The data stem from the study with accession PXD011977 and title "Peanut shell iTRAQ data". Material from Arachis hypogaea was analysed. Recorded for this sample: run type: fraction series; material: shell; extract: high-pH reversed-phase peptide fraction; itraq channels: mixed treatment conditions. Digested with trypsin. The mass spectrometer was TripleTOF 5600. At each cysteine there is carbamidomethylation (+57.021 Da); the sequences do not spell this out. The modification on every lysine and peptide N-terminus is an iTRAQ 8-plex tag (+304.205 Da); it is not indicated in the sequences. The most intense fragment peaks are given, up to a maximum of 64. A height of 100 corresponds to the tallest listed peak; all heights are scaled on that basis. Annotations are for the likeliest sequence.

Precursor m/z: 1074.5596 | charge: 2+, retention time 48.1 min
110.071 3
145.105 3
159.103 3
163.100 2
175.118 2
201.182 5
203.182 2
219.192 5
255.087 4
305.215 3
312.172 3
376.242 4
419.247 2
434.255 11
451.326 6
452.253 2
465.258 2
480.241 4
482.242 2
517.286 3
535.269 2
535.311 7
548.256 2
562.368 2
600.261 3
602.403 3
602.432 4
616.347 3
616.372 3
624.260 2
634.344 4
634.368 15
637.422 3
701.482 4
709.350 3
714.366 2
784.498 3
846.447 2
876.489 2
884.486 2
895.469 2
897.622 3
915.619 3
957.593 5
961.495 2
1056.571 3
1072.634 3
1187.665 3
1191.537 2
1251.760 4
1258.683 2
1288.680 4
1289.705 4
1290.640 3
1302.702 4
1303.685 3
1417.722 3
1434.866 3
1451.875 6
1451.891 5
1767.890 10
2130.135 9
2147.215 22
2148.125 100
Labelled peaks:
| m/z | ion |
|---|---|
| 175.118 | y1 +R |
| 957.593 | y9 |
| 1072.634 | y10 +D |
| 1187.665 | y11 +D |
| 1302.702 | y12 +D |
| 709.350 | y13^2 +D |
| 434.255 | b1 +E |
| 535.311 | b2 +T |
| 634.368 | b3 +V |
| 846.447 | b5 +PD |
| 961.495 | b6 +D |
| 1191.537 | b8 +DD |
| 1417.722 | b10 +LL |
| 517.286 | b2-18 |
| 616.372 | b3-18 |
| 2148.125 | p |
| 305.215 | tag ion |
| 1303.685 | y12 M+1 |
Best match: ETVPDDDDLLSSILVGR - very high, 99%
Modifications: only the fixed ones
Formula: C85[13C]7H154N23[15N]O34
Calculated monoisotopic mass: 2147.1264 Da
Precursor mass error: -10.1 ppm
Bond coverage: 10 of 16
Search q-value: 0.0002
Residues the ladder does not order: S11-G16